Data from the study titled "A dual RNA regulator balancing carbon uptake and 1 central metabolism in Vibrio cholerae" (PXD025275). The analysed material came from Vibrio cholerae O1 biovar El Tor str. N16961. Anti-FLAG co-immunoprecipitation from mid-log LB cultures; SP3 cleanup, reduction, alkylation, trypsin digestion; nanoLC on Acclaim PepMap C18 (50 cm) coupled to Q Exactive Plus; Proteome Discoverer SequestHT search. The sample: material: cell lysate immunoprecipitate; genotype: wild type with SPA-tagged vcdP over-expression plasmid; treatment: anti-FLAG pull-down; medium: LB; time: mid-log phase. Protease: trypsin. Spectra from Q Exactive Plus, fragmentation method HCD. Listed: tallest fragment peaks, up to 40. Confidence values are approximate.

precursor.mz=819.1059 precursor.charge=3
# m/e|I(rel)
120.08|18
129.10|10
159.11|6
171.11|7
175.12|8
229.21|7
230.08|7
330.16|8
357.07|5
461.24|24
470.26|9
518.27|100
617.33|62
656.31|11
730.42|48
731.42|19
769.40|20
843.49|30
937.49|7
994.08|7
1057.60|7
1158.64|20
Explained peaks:
171.11 → b2
175.12 → y1
230.08 → internal-ND
330.16 → internal-DIT
461.24 → y4
470.26 → b5
518.27 → y5
617.33 → y6
656.31 → b7
730.42 → y7
769.40 → b8
843.49 → y8
937.49 → b10-H2O
1057.60 → y10
1158.64 → y11
First choice: VALADADLSVNDITDVILVGGQTR
P(correct): 99%
Competing matches: none
Molecular formula: C105H179N29O38
Calculated monoisotopic mass: 2454.2966 Da
Explained intensity: 84%
Bonds covered: 12 of 23
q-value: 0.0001
Protein match: Chaperone protein DnaK (dnaK, O34241)
Organism: Vibrio cholerae
Precursor neutral mass: 2454.296 Da
Stretches of unproven order: V1-A2, L3-D5, A6-D7, S9-I13, D15-V16, G21-T23